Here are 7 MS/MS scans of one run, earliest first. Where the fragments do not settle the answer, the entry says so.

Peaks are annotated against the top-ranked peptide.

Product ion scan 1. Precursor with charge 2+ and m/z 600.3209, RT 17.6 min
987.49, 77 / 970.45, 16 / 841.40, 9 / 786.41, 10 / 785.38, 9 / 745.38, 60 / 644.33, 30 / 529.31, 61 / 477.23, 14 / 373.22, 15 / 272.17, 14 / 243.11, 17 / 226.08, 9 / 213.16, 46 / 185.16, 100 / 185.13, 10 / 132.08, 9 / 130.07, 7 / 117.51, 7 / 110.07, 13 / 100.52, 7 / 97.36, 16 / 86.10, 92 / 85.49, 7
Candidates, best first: unidentified

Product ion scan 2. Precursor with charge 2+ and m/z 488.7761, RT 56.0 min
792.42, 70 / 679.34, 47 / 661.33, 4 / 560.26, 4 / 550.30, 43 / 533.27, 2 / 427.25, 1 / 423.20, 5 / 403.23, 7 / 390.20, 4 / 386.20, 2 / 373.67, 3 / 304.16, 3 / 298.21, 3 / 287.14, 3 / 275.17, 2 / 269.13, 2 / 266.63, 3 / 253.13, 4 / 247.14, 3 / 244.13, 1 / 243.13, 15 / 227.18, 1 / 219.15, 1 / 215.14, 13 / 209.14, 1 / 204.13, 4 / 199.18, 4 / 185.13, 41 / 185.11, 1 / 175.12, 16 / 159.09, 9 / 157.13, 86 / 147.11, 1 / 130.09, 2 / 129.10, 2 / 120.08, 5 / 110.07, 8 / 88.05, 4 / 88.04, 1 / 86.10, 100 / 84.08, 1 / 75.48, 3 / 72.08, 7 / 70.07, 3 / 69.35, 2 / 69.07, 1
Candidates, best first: no reliable match

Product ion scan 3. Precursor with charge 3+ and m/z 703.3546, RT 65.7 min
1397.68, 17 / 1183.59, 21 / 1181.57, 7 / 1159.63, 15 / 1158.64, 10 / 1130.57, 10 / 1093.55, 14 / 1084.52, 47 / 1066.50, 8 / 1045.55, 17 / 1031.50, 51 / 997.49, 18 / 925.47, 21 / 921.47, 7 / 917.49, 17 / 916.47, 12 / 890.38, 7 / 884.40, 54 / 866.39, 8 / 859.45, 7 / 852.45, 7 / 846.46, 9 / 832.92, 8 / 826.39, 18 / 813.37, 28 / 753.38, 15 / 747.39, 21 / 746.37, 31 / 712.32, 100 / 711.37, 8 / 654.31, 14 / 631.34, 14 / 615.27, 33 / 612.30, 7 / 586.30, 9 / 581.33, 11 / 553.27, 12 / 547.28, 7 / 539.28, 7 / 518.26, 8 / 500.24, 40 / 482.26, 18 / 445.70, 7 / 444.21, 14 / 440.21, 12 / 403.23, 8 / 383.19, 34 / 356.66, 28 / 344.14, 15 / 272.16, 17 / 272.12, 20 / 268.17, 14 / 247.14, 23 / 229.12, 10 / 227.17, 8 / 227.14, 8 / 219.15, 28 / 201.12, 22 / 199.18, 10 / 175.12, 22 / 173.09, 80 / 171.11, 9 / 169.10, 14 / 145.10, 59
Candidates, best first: unidentified
Some peaks fit a peptide that may have been co-isolated: FVLGAAVSGVEVEK, charge 2, m/z 702.89; its peaks: b2 247.14, y7 747.39, y8 846.46, y9 917.49, y11 1045.55, y12 1158.64

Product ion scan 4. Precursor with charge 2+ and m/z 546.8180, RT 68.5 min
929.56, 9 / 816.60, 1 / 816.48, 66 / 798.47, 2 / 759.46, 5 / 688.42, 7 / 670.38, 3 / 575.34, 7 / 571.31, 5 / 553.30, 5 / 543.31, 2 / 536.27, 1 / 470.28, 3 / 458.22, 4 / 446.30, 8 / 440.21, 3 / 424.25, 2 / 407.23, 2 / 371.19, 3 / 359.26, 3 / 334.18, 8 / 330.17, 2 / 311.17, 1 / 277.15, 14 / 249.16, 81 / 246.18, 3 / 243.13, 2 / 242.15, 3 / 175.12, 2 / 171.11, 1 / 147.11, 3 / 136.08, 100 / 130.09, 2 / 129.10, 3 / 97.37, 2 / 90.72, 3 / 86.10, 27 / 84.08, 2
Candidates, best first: none found

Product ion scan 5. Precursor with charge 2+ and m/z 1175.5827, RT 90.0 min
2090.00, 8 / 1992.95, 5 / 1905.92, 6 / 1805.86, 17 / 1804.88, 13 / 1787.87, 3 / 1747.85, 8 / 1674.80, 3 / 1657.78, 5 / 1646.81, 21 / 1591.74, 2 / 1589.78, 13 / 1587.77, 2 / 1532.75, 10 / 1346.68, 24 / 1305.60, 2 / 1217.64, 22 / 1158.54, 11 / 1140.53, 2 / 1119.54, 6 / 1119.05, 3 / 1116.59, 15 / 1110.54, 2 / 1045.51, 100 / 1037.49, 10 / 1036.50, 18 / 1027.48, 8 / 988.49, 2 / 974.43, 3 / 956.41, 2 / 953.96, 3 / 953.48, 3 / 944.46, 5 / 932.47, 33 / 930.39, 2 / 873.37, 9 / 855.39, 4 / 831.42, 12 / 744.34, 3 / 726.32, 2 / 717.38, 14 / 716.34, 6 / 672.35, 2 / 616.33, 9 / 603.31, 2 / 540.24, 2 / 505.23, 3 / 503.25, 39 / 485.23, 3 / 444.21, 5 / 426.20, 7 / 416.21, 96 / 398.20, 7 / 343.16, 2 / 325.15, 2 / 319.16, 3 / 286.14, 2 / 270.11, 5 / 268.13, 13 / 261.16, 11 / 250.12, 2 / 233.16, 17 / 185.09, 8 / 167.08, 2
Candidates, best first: unidentified

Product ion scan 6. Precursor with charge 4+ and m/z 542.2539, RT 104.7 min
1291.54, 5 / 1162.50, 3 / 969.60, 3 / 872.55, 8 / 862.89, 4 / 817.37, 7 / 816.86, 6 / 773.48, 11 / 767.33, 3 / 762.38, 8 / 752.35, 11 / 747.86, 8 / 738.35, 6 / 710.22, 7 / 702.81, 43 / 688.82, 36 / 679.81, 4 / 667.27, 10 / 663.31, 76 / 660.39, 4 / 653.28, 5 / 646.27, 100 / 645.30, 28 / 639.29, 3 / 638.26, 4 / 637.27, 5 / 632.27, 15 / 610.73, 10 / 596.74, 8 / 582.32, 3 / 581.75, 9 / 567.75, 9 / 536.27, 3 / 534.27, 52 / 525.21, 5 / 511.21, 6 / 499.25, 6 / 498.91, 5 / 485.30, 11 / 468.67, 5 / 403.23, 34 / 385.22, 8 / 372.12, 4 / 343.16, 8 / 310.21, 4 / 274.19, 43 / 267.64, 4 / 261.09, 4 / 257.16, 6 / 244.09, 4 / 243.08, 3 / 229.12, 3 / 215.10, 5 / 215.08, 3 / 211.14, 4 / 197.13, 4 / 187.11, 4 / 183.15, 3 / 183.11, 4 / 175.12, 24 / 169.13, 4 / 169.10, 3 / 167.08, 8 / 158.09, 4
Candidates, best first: not identified

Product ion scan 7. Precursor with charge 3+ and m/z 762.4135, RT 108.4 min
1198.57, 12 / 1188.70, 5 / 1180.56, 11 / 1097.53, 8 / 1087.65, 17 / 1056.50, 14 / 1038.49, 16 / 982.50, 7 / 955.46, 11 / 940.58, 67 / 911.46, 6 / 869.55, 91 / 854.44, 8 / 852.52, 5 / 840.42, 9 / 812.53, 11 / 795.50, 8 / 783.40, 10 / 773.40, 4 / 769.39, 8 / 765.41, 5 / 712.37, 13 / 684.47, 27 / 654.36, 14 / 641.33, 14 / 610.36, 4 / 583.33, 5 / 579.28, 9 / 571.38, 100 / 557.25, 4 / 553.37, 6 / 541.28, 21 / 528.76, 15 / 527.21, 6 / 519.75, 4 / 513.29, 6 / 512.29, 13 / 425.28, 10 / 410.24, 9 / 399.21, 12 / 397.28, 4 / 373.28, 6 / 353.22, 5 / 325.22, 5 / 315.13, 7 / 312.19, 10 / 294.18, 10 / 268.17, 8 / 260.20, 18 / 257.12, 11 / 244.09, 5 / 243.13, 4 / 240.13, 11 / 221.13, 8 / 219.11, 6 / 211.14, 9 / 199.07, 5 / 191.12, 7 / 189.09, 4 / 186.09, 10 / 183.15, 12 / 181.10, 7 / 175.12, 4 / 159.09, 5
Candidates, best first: no confident match

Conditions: organism=Paracoccus denitrificans SD1. Sample conditions: material: cells. The peptides come from proteins digested with trypsin. Note that the data were acquired on Orbitrap Exploris 480 with HCD fragmentation.